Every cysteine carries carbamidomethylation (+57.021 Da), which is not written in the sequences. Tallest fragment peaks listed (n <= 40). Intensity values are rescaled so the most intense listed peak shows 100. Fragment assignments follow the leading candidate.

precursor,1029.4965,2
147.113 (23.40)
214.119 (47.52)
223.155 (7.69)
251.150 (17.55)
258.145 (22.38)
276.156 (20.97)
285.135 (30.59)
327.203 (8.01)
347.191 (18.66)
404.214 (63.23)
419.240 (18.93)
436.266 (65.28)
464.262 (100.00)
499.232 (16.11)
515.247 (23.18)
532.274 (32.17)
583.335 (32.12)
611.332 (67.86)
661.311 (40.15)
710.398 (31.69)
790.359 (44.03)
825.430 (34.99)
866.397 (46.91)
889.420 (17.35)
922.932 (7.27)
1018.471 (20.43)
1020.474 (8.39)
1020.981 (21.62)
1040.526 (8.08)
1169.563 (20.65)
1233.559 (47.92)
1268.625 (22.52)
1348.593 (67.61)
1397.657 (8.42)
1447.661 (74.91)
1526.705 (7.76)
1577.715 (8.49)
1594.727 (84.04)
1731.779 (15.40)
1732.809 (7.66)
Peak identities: y1 +K 147.113, y2 +E 276.156, y3 +A 347.191, y4 +G 404.214, y5 +Q 532.274, y6 +E 661.311, y7 +E 790.359, y8 +V 889.420, y9 +E 1018.471, y11 +SQ 1233.559, y12 +D 1348.593, y13 +V 1447.661, y14 +F 1594.727, y15 +H 1731.779, y15^2+ 866.397, y16^2+ +L 922.932, b2 +VN 214.119, b3 +L 327.203, b4 +H 464.262, b5 +F 611.332, b6 +V 710.398, b7 +D 825.430, b9 +SQ 1040.526, b10 +E 1169.563, b11 +V 1268.625, b12 +E 1397.657, b13 +E 1526.705, y2-18 258.145, y5-17 515.247, y14-17 1577.715, a4 436.266, a5 583.335, prec-17^2+ 1020.981, internal-LH-28 223.155, internal-LH 251.150, internal-HF 285.135, internal-HFVD 499.232
Sequence: VNLHFVDSQEVEEQGAEK
Confidence: 99%
Mods: none | Formula: C88H136N24O33 | Precursor error: +4.0 ppm | Backbone bonds with an ion: 15 of 17 | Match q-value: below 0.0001 | Protein match: CTP synthase (pyrG, Q1DDB7) | Location: 327-344 | Observed mass: 2056.978 Da

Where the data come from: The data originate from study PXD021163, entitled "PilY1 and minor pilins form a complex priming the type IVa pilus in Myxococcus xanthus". Sample origin: Myxococcus xanthus DK 1622. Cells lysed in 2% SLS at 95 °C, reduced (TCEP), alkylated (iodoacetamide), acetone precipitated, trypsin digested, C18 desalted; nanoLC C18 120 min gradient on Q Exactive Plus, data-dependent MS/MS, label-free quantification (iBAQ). Sample details: strain: DK1622 derivative. The enzyme used for digestion was trypsin.